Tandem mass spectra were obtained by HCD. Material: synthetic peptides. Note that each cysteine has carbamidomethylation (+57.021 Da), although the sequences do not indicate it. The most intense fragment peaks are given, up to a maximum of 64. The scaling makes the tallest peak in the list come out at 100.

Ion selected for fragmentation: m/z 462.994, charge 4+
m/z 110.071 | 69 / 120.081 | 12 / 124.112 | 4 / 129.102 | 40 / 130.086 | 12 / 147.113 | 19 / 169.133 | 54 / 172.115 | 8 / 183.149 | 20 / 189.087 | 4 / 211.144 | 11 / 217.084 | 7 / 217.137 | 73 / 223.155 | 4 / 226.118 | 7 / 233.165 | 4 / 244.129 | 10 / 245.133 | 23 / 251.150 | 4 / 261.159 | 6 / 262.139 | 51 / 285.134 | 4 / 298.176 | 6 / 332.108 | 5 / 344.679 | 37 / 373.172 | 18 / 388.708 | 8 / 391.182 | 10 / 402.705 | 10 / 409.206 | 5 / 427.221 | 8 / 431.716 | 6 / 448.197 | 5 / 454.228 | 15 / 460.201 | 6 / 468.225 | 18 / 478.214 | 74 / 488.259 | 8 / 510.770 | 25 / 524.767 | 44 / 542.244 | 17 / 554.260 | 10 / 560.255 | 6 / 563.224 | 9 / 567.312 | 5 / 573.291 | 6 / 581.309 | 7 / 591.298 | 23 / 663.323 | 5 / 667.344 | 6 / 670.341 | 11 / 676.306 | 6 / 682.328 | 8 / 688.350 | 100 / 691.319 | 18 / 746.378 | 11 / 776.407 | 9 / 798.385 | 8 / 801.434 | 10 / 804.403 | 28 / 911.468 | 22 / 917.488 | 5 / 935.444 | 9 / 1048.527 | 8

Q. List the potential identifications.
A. LMIKDYFHIPLSEDK
Confidence: 99%

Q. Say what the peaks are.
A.
m/z 688.350: y6
m/z 478.214: y4
m/z 217.137: a2
m/z 110.071: imm. H
m/z 262.139: y2
m/z 524.767: b8++
m/z 129.102: y1-H2O
m/z 344.679: y6++
m/z 591.298: y5
m/z 245.133: b2
m/z 911.468: b7
m/z 183.149: internal IP-CO
m/z 147.113: y1
m/z 373.172: y3-H2O
m/z 542.244: internal PLSED
m/z 120.081: imm. F
m/z 130.086: y1-NH3
m/z 211.144: internal IP
m/z 670.341: y6-H2O
m/z 746.378: y12++
m/z 391.182: y3
m/z 554.260: internal KDYF
m/z 801.434: y7
m/z 244.129: y2-H2O
m/z 563.224: internal DYFH
m/z 427.221: internal PLSE
m/z 1048.527: b8
m/z 682.328: y11++
m/z 217.084: internal SE
m/z 581.309: b9++
m/z 573.291: y5-H2O
m/z 298.176: internal PLS
m/z 460.201: y4-H2O
m/z 448.197: internal YFH
m/z 332.108: internal SED
m/z 223.155: internal HI-CO
m/z 285.134: internal FH
m/z 251.150: internal HI
m/z 189.087: internal SE-CO

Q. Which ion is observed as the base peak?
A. You are looking at y6 at m/z 688.350, which corresponds to the last 6 residues (PLSEDK), charge 1+.

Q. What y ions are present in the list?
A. y1, y2, y3, y4, y5, y6, y7, y11 and y12.

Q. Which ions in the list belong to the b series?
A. b2, b7, b8 and b9.